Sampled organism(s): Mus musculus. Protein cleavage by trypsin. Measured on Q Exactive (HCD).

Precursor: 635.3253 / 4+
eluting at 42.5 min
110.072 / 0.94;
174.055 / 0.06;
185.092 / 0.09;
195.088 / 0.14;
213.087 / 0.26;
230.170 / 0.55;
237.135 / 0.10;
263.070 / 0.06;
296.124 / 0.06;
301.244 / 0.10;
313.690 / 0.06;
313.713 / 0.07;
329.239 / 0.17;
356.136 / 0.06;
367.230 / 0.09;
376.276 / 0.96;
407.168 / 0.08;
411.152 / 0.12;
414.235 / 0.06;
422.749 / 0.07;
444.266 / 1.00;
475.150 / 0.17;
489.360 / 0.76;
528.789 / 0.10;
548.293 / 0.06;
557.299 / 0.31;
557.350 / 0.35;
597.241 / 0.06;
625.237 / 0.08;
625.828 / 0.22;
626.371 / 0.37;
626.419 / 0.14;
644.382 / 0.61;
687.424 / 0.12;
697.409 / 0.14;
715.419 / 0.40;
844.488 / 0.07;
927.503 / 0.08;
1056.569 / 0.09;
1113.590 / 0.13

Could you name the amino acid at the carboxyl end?
Lysine (K)

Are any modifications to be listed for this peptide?
Yes. Mods: a TMT 6/10/11-plex tag on the N-terminus, oxidation on M8, dioxidation on W15 and a TMT 6/10/11-plex tag on K18.

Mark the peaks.
376.276 y1 +K[TMT6plex]; 489.360 y2 +L; 626.419 y3 +H; 313.713 y3^2; 844.488 y4 +W[Dioxidation]; 422.749 y4^2; 1056.569 y6 +PD; 528.789 y6^2; 1113.590 y7 +G; 557.299 y7^2; 625.828 y8^2 +H; 329.239 b1 +[TMT6plex]-V; 444.266 b2 +D; 557.350 b3 +I; 644.382 b4 +S; 715.419 b5 +A; 927.503 b7 +PD; 414.235 y4-NH3^2; 548.293 y7-H2O^2; 626.371 b4-H2O; 697.409 b5-H2O; 301.244 a1; 687.424 a5; 185.092 internal-PD-CO; 195.088 internal-HG; 213.087 internal-PD; 237.135 internal-VH; 263.070 internal-DM[Oxidation]; 356.136 internal-W[Dioxidation]H; 407.168 internal-HGPD; 475.150 internal-PDM[Oxidation]D; 110.072 Imm-H; 230.170 whole tag

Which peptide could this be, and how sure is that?
[TMT6plex]-VDISAPDM[Oxidation]DVHGPDW[Dioxidation]HLK[TMT6plex] 85%; alternatively other 15%

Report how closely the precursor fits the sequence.
The mass error is +3.7 ppm, as the calculated m/z is 635.3229.

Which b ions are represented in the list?
b1, b2, b3, b4, b5 and b7.